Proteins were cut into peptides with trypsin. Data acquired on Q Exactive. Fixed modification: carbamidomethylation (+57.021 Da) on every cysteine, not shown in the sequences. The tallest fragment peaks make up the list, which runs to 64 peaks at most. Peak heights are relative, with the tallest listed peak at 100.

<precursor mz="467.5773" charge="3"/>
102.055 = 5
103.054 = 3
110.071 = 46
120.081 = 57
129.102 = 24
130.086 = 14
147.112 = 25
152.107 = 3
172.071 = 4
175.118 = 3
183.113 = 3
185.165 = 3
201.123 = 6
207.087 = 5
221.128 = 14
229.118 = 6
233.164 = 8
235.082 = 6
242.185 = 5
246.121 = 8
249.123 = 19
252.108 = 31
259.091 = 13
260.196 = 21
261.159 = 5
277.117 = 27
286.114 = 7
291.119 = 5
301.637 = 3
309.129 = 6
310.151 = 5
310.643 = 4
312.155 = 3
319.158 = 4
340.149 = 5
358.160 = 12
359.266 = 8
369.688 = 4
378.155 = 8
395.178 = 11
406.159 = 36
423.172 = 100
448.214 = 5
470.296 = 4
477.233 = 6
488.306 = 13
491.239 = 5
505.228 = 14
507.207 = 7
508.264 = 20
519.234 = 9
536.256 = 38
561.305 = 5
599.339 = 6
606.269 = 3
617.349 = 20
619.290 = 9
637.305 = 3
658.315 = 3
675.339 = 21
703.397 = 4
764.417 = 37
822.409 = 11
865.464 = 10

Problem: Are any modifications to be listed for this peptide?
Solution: Negative.

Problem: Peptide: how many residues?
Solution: Length: 12 residues.

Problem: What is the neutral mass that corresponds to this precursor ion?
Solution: 1399.710 Da, from (m/z − 1.00728) × 3.

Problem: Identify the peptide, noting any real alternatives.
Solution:
#1 HNGNITFEEVIK: firm

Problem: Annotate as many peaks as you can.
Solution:
immonium E 102.055
immonium H 110.071
immonium F 120.081
y1-H2O 129.102
y1-NH3 130.086
y1 147.112
int(NG) 172.071
int(EV-CO) 201.123
int(TF-CO) 221.128
int(EV) 229.118
b2-NH3 235.082
y2-H2O 242.185
int(TF) 249.123
b2 252.108
int(EE) 259.091
y2 260.196
int(FE) 277.117
int(NGN) 286.114
b3-H2O 291.119
b3 309.129
b6-H2O^2 310.151
b6-NH3^2 310.643
b6^2 319.158
int(EEV-H2O) 340.149
int(EEV) 358.160
y3 359.266
a4 395.178
int(FEE) 406.159
b4 423.172
y4-H2O 470.296
y4 488.306
int(FEEV) 505.228
int(TFEE) 507.207
a5 508.264
b5-NH3 519.234
b5 536.256
y5-H2O 599.339
y5 617.349
b6-H2O 619.290
b6 637.305
y6 764.417
y7 865.464

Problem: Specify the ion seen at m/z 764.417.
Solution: The peak at m/z 764.417 is assigned to y6, which represents the last 6 residues (FEEVIK), charge 1+.

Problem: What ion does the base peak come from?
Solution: You are looking at b4 at m/z 423.172, which corresponds to the first 4 residues (HNGN), charge 1+.